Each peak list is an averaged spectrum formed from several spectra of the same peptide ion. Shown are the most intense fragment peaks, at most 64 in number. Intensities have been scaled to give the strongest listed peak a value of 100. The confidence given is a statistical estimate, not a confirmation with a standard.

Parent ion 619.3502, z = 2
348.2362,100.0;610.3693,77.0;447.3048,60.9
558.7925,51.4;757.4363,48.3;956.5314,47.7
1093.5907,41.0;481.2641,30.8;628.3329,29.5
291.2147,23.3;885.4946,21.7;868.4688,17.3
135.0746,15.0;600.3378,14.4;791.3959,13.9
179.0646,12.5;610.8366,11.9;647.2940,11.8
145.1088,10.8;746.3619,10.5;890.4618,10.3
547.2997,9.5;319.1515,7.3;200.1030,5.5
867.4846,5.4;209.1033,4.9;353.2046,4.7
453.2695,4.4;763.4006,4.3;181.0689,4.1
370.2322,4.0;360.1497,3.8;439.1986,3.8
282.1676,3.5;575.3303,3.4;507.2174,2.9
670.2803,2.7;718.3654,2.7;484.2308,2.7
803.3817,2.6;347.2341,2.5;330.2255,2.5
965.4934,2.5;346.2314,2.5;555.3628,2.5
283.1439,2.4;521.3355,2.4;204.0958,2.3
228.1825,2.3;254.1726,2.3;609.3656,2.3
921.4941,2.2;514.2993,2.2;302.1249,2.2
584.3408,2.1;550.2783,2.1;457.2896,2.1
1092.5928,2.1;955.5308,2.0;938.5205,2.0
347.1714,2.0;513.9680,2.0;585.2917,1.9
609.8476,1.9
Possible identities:
1. [+144.1021]-HAQFYVGK[+144.1021] (near certain, 99%)
Modifications: an iTRAQ 4-plex tag on the N-terminus and an iTRAQ 4-plex tag on K8; Theoretical neutral mass: 1236.6859 Da; Matched intensity: 69%; Cleavages seen: 7 of 7
Assignments:
145.1088  cleaved tag
200.1030  int(AQ)
254.1726  a1
282.1676  b1
291.2147  y1
330.2255  y2-18
347.1714  int(AQF)
348.2362  y2
353.2046  b2
439.1986  int(QFY)
447.3048  y3
453.2695  a3
481.2641  b3
600.3378  a4
610.3693  y4
610.8366  parent-17^2
628.3329  b4
757.4363  y5
763.4006  a5
791.3959  b5
868.4688  y6-17
885.4946  y6
890.4618  b6
956.5314  y7

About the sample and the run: The sample was taken from Plasmodium falciparum. Fragmented using HCD.